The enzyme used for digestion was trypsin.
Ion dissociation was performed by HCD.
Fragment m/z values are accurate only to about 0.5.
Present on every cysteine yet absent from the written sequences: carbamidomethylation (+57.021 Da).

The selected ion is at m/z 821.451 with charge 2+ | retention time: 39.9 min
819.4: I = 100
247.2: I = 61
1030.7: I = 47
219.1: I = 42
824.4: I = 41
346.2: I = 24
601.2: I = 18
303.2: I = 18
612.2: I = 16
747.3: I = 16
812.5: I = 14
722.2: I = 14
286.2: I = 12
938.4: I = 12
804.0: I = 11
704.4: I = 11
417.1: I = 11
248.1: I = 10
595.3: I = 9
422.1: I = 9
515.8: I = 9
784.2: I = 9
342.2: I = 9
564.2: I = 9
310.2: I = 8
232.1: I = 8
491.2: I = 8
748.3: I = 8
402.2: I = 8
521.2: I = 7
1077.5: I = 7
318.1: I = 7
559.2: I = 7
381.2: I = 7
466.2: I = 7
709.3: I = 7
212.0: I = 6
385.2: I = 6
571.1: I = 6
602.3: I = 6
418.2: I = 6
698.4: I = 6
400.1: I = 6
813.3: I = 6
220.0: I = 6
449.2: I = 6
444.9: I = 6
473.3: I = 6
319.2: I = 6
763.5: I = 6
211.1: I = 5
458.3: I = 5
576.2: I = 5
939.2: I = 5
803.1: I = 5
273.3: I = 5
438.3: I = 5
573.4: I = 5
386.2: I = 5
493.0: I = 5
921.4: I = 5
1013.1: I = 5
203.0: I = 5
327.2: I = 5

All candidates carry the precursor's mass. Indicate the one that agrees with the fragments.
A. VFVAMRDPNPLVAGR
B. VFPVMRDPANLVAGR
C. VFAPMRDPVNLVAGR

Option A.

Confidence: 99%
Annotation:
219.1 a2
232.1 y2
247.2 b2
286.2 y3-NH3
303.2 y3
318.1 a3
346.2 b3
385.2 y4-NH3
402.2 y4
417.1 b4
515.8 b9++
595.3 y6-NH3
612.2 y6
698.4 y13++
704.4 b6
709.3 y7-NH3
812.5 precursor-H2O++
819.4 b7
921.4 y9-NH3
938.4 y9
939.2 y9 13C
1030.7 b9
1077.5 y10-NH3